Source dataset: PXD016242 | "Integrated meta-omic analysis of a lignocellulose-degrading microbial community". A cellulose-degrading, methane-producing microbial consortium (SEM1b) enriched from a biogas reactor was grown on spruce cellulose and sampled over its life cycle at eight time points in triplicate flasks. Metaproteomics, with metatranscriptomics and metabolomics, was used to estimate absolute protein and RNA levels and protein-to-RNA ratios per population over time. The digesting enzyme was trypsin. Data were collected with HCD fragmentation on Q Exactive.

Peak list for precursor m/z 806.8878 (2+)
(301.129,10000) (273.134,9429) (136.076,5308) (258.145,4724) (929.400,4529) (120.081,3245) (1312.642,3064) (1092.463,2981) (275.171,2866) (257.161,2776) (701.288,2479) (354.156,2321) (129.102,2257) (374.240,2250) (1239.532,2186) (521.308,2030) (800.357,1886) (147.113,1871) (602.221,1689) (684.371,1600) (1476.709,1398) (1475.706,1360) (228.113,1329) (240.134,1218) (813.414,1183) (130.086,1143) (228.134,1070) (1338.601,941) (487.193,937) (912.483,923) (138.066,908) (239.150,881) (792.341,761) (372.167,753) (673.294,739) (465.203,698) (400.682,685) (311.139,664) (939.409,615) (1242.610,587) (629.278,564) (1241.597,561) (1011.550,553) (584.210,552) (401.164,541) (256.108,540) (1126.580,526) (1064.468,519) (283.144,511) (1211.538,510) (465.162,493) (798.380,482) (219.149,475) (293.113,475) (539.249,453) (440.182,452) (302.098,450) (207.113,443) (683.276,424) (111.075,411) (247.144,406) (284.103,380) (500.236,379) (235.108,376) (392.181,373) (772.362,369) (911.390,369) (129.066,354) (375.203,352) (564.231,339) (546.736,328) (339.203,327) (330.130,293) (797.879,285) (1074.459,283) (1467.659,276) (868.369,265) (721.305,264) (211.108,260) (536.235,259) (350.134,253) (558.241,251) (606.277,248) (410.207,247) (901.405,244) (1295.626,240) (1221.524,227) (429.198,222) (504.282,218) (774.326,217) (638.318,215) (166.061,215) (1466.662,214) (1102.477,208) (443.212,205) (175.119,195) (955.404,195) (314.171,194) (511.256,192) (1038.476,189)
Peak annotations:
147.113	y1
275.171	y2
374.240	y3
521.308	y4
684.371	y5
813.414	y6
912.483	y7
1011.550	y8
1126.580	y9
1241.597	y10
1312.642	y11
1475.706	y12
301.129	b2
372.167	b3
487.193	b4
602.221	b5
701.288	b6
800.357	b7
400.682	b7 2+
929.400	b8
465.203	b8 2+
1092.463	b9
546.736	b9 2+
1239.532	b10
1338.601	b11
1466.662	b12
129.102	y1-H2O
130.086	y1-NH3
257.161	y2-H2O
258.145	y2-NH3
504.282	y4-NH3
1295.626	y11-NH3
354.156	b3-H2O
584.210	b5-H2O
683.276	b6-H2O
911.390	b8-H2O
1074.459	b9-H2O
1221.524	b10-H2O
273.134	a2
673.294	a6
772.362	a7
901.405	a8
1064.468	a9
1211.538	a10
797.879	parent-H2O 2+
207.113	internal YA-CO
219.149	internal FV-CO
228.134	internal VQ
235.108	internal YA
247.144	internal FV
283.144	internal YF-CO
293.113	internal EY
302.098	internal ADD
311.139	internal YF
314.171	internal DVV
330.130	internal DDV
350.134	internal YAD
375.203	internal FVQ
392.181	internal VEY
401.164	internal ADDV
410.207	internal YFV
429.198	internal DDVV
440.182	internal EYF
443.212	internal DVVE
465.162	internal YADD
539.249	internal VEYF
120.081	imm. F
136.076	imm. Y
798.380	parent-H2O 2+ M+1
1242.610	y10 M+1
1467.659	b12 M+1
1476.709	y12 M+1
Peptide: HYADDVVEYFVQK
Estimated probability: 0.99
Elemental formula: C75H105N17O23
Precursor mass error: +2.6 ppm
Explained intensity: 89%
Bonds covered: 12 of 12
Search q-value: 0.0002